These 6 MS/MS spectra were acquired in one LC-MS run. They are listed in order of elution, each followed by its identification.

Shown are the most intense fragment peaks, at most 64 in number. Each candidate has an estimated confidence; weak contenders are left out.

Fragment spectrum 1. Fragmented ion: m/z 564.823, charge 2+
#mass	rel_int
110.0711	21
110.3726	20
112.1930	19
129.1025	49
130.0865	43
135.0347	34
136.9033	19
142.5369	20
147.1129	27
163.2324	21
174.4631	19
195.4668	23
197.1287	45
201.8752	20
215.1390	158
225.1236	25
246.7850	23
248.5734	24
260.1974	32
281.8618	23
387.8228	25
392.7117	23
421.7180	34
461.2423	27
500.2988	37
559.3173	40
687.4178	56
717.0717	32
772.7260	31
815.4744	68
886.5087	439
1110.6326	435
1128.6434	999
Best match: EIAQKNNALK (confidence 0.99)
Molecular formula: C48H85N15O16 | Theoretical neutral mass: 1127.6299 Da | Intensity explained: 68%
What each peak is:
1128.6434,precursor+
886.5087,y8+
215.1390,a2+
815.4744,y7+
687.4178,y6+
129.1025,y1-H2O+
130.0865,y1-NH3+
559.3173,y5+
500.2988,y9++
260.1974,y2+
147.1129,y1+
225.1236,b2-H2O+

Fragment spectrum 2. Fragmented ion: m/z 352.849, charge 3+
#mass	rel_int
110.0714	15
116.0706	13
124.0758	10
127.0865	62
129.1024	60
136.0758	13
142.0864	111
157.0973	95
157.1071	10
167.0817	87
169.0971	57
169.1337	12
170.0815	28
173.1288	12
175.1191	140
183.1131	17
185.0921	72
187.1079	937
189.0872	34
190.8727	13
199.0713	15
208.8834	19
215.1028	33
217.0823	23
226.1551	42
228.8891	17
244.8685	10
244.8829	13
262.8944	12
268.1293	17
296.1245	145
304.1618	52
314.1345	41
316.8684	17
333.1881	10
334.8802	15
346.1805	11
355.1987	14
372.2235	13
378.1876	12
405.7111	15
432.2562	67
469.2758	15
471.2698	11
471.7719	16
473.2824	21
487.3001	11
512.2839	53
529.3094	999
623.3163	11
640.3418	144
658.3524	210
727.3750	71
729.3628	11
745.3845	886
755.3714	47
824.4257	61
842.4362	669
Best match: DVPSEPKER (confidence 0.99)
Molecular formula: C44H73N13O17 | Theoretical neutral mass: 1055.5247 Da | Intensity explained: 87%
What each peak is:
529.3094,y4+
187.1079,a2+
745.3845,y6+
842.4362,y7+
658.3524,y5+
296.1245,int(PSE-H2O)
640.3418,y5-H2O+
175.1191,y1+
157.0973,int(PS-CO)
167.0817,int(PS-H2O)
185.0921,int(PS)
727.3750,y6-H2O+
432.2562,y3+
824.4257,y7-H2O+
512.2839,y4-NH3+
304.1618,y2+
226.1551,int(PK)
314.1345,int(PSE)
189.0872,int(SE-CO)
215.1028,b2+
217.0823,int(SE)
199.0713,int(SE-H2O)
355.1987,int(EPK)
157.1071,y1-H2O+

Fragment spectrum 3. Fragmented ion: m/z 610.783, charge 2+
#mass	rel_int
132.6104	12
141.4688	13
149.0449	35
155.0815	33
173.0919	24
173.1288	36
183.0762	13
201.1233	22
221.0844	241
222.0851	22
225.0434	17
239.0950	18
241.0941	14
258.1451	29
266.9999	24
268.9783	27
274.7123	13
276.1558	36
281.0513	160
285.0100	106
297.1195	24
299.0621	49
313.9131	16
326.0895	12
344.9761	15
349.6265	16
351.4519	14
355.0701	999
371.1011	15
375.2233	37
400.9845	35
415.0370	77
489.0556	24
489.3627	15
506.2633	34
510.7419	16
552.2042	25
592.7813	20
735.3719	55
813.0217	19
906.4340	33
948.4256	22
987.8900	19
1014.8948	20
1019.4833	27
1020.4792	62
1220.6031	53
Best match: EANGNTQMVEK (confidence 0.90)
Molecular formula: C48H81N15O20S | Theoretical neutral mass: 1219.5503 Da | Intensity explained: 14%
What each peak is:
1020.4792,y9+
735.3719,y6+
375.2233,y3+
276.1558,y2+
506.2633,y4+
906.4340,y8+
258.1451,y2-H2O+
297.1195,b3-H2O+
173.0919,a2+
510.7419,y9++
183.0762,b2-H2O+

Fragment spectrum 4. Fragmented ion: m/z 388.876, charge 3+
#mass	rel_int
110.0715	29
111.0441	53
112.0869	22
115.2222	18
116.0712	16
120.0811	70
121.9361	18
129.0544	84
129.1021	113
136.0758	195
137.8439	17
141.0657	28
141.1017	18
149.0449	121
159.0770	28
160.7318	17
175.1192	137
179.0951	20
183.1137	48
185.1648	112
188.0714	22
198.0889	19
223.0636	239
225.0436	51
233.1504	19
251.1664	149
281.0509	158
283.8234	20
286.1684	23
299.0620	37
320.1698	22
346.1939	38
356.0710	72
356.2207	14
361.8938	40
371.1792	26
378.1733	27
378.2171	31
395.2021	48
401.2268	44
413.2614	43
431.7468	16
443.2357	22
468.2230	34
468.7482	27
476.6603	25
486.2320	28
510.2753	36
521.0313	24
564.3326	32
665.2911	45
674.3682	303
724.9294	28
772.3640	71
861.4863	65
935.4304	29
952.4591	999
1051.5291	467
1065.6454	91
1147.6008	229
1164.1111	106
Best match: IVYDQQSRR (confidence 0.95)
Molecular formula: C49H81N17O16 | Theoretical neutral mass: 1163.6047 Da | Intensity explained: 49%
What each peak is:
952.4591,y7+
1051.5291,y8+
674.3682,y5+
136.0758,imm(Y)
175.1192,y1+
185.1648,a2+
772.3640,y6-NH3+
395.2021,y6++
401.2268,y3-NH3+
468.2230,y7-NH3++
935.4304,y7-NH3+
112.0869,imm(R-NH3)

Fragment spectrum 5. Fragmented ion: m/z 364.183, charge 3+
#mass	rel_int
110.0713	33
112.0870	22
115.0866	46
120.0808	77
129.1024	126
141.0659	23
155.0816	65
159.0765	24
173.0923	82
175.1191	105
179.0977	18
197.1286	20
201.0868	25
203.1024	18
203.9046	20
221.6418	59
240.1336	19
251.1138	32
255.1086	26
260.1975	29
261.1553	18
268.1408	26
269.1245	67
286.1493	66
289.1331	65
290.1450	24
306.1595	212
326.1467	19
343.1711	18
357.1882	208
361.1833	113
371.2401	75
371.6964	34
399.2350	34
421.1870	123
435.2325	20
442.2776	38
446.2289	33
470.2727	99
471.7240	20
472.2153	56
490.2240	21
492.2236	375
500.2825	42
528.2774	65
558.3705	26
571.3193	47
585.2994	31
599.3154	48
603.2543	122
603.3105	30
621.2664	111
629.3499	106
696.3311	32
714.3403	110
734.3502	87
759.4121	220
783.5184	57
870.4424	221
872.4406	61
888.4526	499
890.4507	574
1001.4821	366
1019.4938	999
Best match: AERLEADRM (confidence 0.99)
Molecular formula: C43H75N15O16S | Theoretical neutral mass: 1089.5237 Da | Intensity explained: 61%
What each peak is:
1019.4938,y8+
890.4507,y7+
492.2236,y4+
1001.4821,y8-H2O+
306.1595,y2+
357.1882,b3+
421.1870,y3+
603.2543,y5-H2O+
621.2664,y5+
470.2727,b4+
734.3502,y6+
173.0923,a2+
286.1493,int(ER)
289.1331,y2-NH3+
528.2774,int(ERLE)
872.4406,y7-H2O+
472.2153,int(EADR)
599.3154,b5+
571.3193,a5+
442.2776,a4+
399.2350,int(ERL)
268.1408,int(ER-H2O)
201.0868,b2+
112.0870,imm(R-NH3)
179.0977,b3++
343.1711,int(ADR)

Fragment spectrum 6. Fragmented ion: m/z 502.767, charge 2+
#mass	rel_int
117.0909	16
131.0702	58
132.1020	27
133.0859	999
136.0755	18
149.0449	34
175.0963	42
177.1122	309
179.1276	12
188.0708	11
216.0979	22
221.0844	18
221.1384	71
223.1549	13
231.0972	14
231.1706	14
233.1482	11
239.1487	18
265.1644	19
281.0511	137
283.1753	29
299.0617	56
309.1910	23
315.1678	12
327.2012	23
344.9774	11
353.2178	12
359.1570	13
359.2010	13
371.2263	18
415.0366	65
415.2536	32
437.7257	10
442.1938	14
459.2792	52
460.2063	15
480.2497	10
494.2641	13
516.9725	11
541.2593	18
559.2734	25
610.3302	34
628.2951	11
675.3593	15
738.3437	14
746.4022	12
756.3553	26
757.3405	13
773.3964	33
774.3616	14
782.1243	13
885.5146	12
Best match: TEQTVSQVL (confidence 0.90)
Molecular formula: C42H73N11O17 | Theoretical neutral mass: 1003.5186 Da | Intensity explained: 8%
What each peak is:
132.1020,y1+
756.3553,b7-H2O+
559.2734,b5+
541.2593,b5-H2O+
460.2063,b4+
231.0972,b2+
774.3616,b7+
231.1706,y2+
442.1938,b4-H2O+
359.1570,b3+
757.3405,b7-NH3+
628.2951,b6-H2O+

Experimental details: Material from Homo sapiens was analysed. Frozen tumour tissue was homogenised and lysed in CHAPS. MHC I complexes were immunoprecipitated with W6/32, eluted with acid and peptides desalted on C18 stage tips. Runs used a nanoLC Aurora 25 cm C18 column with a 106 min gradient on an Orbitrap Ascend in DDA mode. Conditions of this sample: material: primary tumor tissue (colon); clinical group: colorectal adenocarcinoma; extract: HLA class I peptides (W6/32 immunoprecipitation). No protease was added before measurement. Acquired on Orbitrap Ascend.